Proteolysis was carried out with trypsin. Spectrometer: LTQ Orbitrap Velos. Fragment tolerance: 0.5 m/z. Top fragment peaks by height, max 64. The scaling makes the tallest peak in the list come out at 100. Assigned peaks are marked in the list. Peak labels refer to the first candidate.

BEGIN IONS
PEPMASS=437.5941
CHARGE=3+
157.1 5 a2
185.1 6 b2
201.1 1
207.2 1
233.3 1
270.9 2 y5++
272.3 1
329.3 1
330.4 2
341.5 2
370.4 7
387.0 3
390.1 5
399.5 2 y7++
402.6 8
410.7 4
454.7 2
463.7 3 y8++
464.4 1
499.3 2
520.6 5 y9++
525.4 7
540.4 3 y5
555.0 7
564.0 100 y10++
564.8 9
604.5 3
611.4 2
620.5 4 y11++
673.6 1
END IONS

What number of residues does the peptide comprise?
The peptide has 12 residues.

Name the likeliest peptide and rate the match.
ALSIEEKPAKPK
Confidence in the match: high, 99%

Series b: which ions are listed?
b2.

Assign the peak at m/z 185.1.
Peak m/z 185.1 -> b2: the first 2 residues (AL), charge 1+.

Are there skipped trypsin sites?
No missed cleavages.

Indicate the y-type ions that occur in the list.
y5, y7, y8, y9, y10 and y11.